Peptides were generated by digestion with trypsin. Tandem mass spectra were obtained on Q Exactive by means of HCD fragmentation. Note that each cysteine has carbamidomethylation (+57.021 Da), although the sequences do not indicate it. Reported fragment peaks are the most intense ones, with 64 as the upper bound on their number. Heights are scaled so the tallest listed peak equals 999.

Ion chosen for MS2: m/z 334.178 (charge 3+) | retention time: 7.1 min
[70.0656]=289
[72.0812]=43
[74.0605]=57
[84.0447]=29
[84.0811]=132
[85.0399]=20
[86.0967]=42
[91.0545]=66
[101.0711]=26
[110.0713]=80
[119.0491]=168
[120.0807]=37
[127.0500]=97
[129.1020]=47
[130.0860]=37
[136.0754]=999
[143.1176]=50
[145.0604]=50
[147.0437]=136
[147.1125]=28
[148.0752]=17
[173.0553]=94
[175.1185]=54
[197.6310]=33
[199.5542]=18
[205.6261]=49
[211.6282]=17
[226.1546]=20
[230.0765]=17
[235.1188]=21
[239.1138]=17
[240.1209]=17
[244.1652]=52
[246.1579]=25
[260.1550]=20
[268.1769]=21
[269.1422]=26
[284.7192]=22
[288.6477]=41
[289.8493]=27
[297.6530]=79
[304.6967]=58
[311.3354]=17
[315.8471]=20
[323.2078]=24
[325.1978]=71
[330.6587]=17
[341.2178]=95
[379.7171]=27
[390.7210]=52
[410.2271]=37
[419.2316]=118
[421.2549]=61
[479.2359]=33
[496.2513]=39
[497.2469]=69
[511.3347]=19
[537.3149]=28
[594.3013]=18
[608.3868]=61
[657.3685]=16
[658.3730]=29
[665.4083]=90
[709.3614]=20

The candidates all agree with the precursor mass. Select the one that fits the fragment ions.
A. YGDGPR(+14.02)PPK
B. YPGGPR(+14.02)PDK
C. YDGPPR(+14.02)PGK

A. Matching the b and y ions to the spectrum gives 11 for A, 3 for B and 4 for C.

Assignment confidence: 90%
Interpreted peaks: 70.0656 -> imm. P, 74.0605 -> y1^2, 84.0811 -> imm. K-NH3, 129.1020 -> y1-H2O, 130.0860 -> y1-NH3, 136.0754 -> imm. Y, 145.0604 -> internal GD-CO, 147.1125 -> y1, 173.0553 -> internal GD, 226.1546 -> y2-H2O, 230.0765 -> internal GDG, 244.1652 -> y2, 268.1769 -> internal PR(+14.02), 304.6967 -> y5^2, 323.2078 -> y3-H2O, 325.1978 -> internal GPR(+14.02), 330.6587 -> b6^2, 341.2178 -> y3, 390.7210 -> y7^2, 410.2271 -> y8-H2O^2, 419.2316 -> y8^2, 511.3347 -> y4, 608.3868 -> y5, 665.4083 -> y6